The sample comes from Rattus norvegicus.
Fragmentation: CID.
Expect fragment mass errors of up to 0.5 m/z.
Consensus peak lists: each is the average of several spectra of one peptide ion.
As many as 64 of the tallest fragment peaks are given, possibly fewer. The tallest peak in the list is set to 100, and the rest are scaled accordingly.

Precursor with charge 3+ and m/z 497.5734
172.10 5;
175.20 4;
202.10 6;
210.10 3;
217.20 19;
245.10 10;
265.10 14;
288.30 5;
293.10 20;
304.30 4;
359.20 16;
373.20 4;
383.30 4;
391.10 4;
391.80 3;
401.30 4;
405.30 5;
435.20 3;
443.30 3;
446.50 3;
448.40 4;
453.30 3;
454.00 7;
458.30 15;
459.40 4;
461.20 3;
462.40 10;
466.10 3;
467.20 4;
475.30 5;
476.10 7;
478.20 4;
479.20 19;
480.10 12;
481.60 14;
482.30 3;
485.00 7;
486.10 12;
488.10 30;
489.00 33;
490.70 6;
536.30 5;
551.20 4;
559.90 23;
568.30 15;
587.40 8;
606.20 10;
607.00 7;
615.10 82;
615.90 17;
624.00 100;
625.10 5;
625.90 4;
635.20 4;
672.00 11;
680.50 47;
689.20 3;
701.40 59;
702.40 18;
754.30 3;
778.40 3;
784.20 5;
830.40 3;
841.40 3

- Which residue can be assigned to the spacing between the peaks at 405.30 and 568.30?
  The residue mass of tyrosine (Y) is 163.06, which matches the gap of 163.00.

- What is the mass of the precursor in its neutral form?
  The expression (m/z − 1.00728) × 3 evaluates to 1489.698 Da.

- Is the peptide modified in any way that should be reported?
  Nope.

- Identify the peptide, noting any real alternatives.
  MIQLHNGEYSNGK [confident]

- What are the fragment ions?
  y11^2+	624.00
y12^2+	680.50
y10^2+	559.90
a2	217.20
a4	458.30
y5	568.30
b4	486.10
b8^2+	462.40
b5-17	606.20
b2	245.10
b10^2+	587.40
y4	405.30
b3	373.20
y7	754.30

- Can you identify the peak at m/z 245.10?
  The signal at m/z 245.10 corresponds to b2, namely the first 2 residues (MI), charge 1+.